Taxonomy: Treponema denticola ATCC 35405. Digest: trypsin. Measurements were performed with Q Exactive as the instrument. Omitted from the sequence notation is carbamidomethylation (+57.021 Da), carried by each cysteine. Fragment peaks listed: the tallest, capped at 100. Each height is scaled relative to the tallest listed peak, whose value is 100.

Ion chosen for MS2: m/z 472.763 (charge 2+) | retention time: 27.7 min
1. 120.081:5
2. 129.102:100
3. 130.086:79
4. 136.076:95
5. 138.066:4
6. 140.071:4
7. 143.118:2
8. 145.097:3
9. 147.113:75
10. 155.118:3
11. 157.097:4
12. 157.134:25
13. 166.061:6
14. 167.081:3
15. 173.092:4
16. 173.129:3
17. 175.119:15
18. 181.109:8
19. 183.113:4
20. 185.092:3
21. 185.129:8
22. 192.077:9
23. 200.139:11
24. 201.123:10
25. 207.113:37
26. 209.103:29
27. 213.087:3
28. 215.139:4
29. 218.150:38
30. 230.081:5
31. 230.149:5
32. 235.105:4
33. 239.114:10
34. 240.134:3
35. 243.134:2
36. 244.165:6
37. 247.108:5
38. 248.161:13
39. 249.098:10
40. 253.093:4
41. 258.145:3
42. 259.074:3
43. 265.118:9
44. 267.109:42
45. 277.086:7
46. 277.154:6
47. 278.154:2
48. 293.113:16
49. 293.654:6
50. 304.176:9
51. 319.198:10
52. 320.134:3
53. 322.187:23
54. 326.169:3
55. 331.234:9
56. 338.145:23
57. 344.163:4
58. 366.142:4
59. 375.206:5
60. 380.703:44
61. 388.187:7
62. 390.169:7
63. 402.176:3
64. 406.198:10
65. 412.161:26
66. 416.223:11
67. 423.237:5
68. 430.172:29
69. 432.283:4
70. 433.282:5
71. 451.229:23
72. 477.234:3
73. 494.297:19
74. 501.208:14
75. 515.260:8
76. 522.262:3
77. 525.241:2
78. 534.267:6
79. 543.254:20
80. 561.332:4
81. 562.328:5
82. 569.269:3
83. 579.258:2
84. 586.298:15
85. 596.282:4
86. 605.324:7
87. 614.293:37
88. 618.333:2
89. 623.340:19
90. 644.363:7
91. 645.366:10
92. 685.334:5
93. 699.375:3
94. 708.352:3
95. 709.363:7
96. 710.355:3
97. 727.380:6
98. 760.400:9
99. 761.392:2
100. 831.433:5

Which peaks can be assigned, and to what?
147.113 = y1; 218.150 = y2; 331.234 = y3; 494.297 = y4; 623.340 = y5; 760.400 = y6; 380.703 = y6 2+; 831.433 = y7; 416.223 = y7 2+; 185.129 = b2; 322.187 = b3; 451.229 = b4; 614.293 = b5; 727.380 = b6; 129.102 = y1-H2O; 130.086 = y1-NH3; 200.139 = y2-H2O; 201.123 = y2-NH3; 605.324 = y5-H2O; 304.176 = b3-H2O; 596.282 = b5-H2O; 709.363 = b6-H2O; 157.134 = a2; 423.237 = a4; 586.298 = a5; 181.109 = internal AH-CO; 209.103 = internal AH; 239.114 = internal HE-CO; 249.098 = internal HE-H2O; 265.118 = internal EY-CO; 267.109 = internal HE; 277.154 = internal YL; 293.113 = internal EY; 320.134 = internal AHE-H2O; 338.145 = internal AHE; 388.187 = internal EYL-H2O; 406.198 = internal EYL; 412.161 = internal HEY-H2O; 430.172 = internal HEY; 477.234 = internal EYLA; 501.208 = internal AHEY; 543.254 = internal HEYL; 136.076 = immonium Y

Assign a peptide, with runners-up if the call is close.
LAHEYLAK
Confidence: near certain

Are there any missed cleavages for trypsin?
Missed sites: 0.

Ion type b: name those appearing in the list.
b2, b3, b4, b5 and b6.